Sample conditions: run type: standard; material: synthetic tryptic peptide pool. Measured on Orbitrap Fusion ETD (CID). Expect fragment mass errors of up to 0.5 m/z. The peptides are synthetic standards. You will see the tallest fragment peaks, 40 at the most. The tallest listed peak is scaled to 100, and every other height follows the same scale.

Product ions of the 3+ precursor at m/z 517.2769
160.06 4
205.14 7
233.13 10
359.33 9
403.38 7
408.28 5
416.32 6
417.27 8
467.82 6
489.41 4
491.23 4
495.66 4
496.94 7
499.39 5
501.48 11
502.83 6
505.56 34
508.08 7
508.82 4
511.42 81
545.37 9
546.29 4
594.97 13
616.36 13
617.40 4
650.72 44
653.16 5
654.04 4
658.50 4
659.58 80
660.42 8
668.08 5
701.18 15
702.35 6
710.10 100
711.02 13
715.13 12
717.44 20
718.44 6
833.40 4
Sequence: MTEEKTLTAEGLVK
Estimated probability: 0.99
PTMs: none; Molecular formula: C66H116N16O24S; Precursor error: +1.3 ppm; Share of listed intensity explained: 67%; Bond coverage: 9 of 13; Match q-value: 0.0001; Observed mass: 1548.809 Da; Order taken from the database: K5-L7, L12-K14
Ions assigned:
160.06 4 none
205.14 7 a2
233.13 10 b2
359.33 9 y3
403.38 7 none
408.28 5 b7-H2O²⁺
416.32 6 y4
417.27 8 b7²⁺
467.82 6 none
489.41 4 none
491.23 4 b4
495.66 4 none
496.94 7 none
499.39 5 none
501.48 11 none
502.83 6 none
505.56 34 none
508.08 7 none
508.82 4 none
511.42 81 p-H2O³⁺
545.37 9 y5
546.29 4 y5 M+1
594.97 13 y11²⁺
616.36 13 y6
617.40 4 y6 M+1
650.72 44 none
653.16 5 none
654.04 4 none
658.50 4 none
659.58 80 y12²⁺
660.42 8 none
668.08 5 none
701.18 15 y13-H2O²⁺
702.35 6 none
710.10 100 y13²⁺
711.02 13 none
715.13 12 none
717.44 20 y7
718.44 6 y7 M+1
833.40 4 b7